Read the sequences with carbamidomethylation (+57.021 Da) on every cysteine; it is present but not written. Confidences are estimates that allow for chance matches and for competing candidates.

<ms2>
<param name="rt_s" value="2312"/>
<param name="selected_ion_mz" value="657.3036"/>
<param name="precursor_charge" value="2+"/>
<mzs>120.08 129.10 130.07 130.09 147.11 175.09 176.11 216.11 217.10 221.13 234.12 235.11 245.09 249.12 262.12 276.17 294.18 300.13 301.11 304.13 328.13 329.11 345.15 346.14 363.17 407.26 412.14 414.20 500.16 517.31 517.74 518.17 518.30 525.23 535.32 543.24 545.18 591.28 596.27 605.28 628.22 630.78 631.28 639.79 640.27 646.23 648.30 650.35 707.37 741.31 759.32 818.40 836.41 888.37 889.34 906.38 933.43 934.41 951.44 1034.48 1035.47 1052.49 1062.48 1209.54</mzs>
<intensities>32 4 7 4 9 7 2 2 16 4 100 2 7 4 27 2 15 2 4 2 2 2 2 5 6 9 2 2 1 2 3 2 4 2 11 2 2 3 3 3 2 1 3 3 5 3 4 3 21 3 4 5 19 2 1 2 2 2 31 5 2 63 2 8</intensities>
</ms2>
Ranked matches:
  NFTDEGDQLFK (firm)
Modified residues: none | Precursor mass error: -0.7 ppm | Bonds covered: 9 of 10 | Order not shown by the fragments: N1-F2
Explained peaks: 147.11 (y1), 294.18 (y2), 407.26 (y3), 535.32 (y4), 650.35 (y5), 707.37 (y6), 836.41 (y7), 951.44 (y8), 1052.49 (y9), 262.12 (b2), 363.17 (b3), 129.10 (y1-H2O), 130.09 (y1-NH3), 276.17 (y2-H2O), 517.31 (y4-H2O), 518.30 (y4-NH3), 818.40 (y7-H2O), 933.43 (y8-H2O), 934.41 (y8-NH3), 1034.48 (y9-H2O), 1035.47 (y9-NH3), 517.74 (y9-H2O++), 591.28 (y10-H2O++), 245.09 (b2-NH3), 345.15 (b3-H2O), 346.14 (b3-NH3), 234.12 (a2), 648.30 (prec-H2O++), 221.13 (int(FT-CO)), 249.12 (int(FT)), 301.11 (int(GDQ)), 414.20 (int(GDQL)), 120.08 (F immonium)

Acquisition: Recorded for this sample: run type: standard. The spectra were recorded with HCD fragmentation. Sample: chemically synthesised peptides.